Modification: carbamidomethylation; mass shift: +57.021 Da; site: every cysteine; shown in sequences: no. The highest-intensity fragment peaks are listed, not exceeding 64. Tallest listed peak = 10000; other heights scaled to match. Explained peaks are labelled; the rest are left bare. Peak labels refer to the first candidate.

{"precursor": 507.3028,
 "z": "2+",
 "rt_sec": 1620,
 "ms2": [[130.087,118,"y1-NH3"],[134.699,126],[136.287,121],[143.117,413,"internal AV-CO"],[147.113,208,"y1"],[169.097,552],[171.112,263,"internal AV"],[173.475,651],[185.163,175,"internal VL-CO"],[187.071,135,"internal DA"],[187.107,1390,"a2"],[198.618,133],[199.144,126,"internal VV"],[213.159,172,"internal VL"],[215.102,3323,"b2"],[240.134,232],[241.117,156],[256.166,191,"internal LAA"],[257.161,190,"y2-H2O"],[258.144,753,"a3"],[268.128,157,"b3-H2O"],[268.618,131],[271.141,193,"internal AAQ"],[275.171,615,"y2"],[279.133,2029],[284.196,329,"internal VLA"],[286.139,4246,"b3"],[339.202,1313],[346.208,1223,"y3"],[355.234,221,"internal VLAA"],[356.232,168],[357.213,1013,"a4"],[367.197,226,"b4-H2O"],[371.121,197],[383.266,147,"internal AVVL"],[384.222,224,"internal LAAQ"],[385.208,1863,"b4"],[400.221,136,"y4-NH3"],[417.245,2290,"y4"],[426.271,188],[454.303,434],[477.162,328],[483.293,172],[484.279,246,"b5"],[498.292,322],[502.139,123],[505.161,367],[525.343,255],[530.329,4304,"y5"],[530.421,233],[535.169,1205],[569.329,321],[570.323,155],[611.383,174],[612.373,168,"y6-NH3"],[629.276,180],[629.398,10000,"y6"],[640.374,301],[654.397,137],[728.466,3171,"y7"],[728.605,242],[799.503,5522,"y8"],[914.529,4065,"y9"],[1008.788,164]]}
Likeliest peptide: VDAVVLAAQK
How sure: 99%
Mods: none; Formula: C45H80N12O14; Calculated monoisotopic mass: 1012.5917 Da; Mass error: -0.6 ppm; Bonds covered: 9 of 9; Neutral mass: 1012.591 Da

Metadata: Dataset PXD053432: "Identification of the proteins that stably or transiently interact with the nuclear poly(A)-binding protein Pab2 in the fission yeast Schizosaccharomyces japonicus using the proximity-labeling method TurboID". Source species: Schizosaccharomyces japonicus. The study asks which proteins stably or transiently associate with the nuclear poly(A)-binding protein Pab2 in fission yeast Schizosaccharomyces japonicus, as part of work on Pab2's role in centromeric heterochromatin. Biotinylated proteins from a strain expressing Pab2-TurboID were compared with those from the untagged parental strain. Recorded for this sample: material: vegetative cells; genotype: parental strain (untagged); treatment: no bait (parental control); extract: streptavidin enrichment of biotinylated proteins. Peptides were generated by digestion with trypsin. Measured on Orbitrap Fusion (HCD).